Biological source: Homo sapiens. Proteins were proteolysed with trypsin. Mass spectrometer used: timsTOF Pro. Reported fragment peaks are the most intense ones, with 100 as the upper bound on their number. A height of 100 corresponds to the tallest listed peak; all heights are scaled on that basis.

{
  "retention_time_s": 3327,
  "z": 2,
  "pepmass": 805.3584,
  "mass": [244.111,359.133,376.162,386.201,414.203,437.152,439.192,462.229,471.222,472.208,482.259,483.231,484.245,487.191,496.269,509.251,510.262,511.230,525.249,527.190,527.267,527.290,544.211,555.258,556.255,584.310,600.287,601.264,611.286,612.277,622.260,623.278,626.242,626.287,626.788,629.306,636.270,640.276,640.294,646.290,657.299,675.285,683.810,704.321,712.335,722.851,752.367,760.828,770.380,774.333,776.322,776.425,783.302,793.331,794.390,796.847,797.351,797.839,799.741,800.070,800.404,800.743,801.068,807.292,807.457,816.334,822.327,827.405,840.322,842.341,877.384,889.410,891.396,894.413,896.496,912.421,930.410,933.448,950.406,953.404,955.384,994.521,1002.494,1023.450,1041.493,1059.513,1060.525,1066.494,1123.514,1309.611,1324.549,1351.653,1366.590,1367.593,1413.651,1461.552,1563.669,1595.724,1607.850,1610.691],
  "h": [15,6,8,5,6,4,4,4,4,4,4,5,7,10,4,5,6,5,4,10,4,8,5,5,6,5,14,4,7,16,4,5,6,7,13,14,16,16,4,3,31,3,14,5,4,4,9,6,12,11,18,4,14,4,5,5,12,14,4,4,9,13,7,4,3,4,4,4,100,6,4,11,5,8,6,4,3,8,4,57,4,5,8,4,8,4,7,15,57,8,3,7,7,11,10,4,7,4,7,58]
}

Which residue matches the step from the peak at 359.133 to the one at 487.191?
Delta = 128.058; match: glutamine (Q) (residue mass 128.059).

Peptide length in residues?
It has 14 residues.

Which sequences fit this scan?
GWDQGLLGM[Oxidation]C[Propionamide]EGEK
Probability: 0.99

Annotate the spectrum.
840.322 is y7; 953.404 is y8; 1123.514 is y10; 657.299 is b6; 776.322 is y7-CH4SO; 640.276 is b6-NH3; 636.270 is y5; 244.111 is b2; 1066.494 is y9; 629.306 is a6; 783.302 is y6; 683.810 is y12(2+); 770.380 is b7; 889.410 is y8-CH4SO; 527.190 is b5-NH3; 487.191 is b4; 752.367 is b7-H2O; 1002.494 is y9-CH4SO; 1366.590 is y12; 626.287 is y11(2+); 359.133 is b3; 544.211 is b5; 796.847 is prec-NH3(2+); 822.327 is y7-H2O; 827.405 is b8; 1059.513 is y10-CH4SO; 675.285 is y12-NH3(2+)

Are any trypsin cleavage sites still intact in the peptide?
None present.

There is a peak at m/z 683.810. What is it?
That peak, m/z 683.810, is y12(2+): the last 12 residues (DQGLLGMCEGEK), charge 2+.

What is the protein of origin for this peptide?
Peptidyl-prolyl cis-trans isomerase FKBP2 (FKBP2, P26885), residues 88 to 101.

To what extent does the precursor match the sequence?
Theory gives m/z 805.3529; the error is then +6.8 ppm.